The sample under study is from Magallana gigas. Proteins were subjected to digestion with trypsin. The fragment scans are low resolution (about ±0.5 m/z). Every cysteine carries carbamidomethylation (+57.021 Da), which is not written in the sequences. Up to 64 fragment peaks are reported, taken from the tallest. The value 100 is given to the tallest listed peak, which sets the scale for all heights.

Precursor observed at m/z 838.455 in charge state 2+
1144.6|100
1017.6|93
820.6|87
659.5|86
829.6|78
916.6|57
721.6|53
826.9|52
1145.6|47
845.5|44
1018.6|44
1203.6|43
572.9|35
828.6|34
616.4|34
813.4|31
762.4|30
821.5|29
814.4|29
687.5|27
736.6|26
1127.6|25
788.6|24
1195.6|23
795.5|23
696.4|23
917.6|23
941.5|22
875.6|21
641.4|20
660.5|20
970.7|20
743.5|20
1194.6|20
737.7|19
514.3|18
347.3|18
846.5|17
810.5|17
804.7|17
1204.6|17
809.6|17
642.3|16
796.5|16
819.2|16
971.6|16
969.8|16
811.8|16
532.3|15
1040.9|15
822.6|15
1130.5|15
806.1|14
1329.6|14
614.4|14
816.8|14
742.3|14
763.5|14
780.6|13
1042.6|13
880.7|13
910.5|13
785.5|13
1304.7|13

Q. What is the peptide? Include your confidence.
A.
  VSANTWTAGTAGLVSLK (99%)

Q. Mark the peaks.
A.
m/z 1017.6: y11
m/z 659.5: b6
m/z 829.6: precursor-H2O++
m/z 916.6: y10
m/z 845.5: y9
m/z 1018.6: y11 isotope
m/z 1203.6: y12
m/z 616.4: y6
m/z 813.4: b8-H2O
m/z 687.5: y7
m/z 788.6: y8
m/z 917.6: y10 isotope
m/z 641.4: b6-H2O
m/z 660.5: b6 isotope
m/z 347.3: y3
m/z 846.5: y9 isotope
m/z 1204.6: y12 isotope
m/z 1329.6: b14
m/z 742.3: b7-H2O
m/z 1042.6: b11-H2O
m/z 1304.7: y13

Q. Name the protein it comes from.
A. Heat shock 70 kDa protein 12A (CGI_10012117, K1P486), residues 38 to 54 (other genes whose proteins hold it: 3).

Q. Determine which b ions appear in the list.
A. b6 and b14.